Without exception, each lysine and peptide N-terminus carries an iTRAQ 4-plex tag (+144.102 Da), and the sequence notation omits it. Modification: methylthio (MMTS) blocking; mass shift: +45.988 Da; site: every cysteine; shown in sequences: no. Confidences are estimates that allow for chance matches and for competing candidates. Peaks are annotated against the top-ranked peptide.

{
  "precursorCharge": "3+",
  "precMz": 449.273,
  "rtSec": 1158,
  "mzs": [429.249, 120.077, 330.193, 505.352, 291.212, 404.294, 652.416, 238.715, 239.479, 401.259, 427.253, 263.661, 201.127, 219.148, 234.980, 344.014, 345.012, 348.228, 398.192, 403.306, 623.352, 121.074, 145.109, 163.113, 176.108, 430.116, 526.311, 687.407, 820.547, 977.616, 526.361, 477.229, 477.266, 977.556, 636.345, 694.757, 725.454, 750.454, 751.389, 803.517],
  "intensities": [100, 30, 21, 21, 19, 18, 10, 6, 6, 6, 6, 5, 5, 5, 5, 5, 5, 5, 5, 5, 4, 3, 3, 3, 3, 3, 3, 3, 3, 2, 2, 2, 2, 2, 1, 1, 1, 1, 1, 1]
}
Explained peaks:
* 291.212 = y1 +K
* 404.294 = y2 +L
* 505.352 = y3 +T
* 652.416 = y4 +F
* 330.193 = b2 +GQ
* 429.249 = b3 +V
* 526.311 = b4 +P
* 623.352 = b5 +P
* 401.259 = a3
* 145.109 = intact tag
Sequences that fit:
  GQVPPAFTLK	0.99
Calculated mass: 1344.8009 Da
Intensity explained: 62%
Backbone bonds with an ion: 8 of 9
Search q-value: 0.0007
Taxon: Corchorus olitorius
Stretches of unproven order: G1-Q2

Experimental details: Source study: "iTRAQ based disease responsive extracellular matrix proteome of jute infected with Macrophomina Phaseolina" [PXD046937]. Sampled organism(s): Corchorus olitorius. Sample details: run type: fraction series; material: seedling extracellular matrix; extract: CaCl2-extracted cell wall proteins; itraq mix: uninfected control (114), Macrophomina phaseolina infected 24 h (115), 48 h (116), 96 h (117); fraction: SCX fraction 2. The digestion used trypsin. Instrument of acquisition: TripleTOF 6600.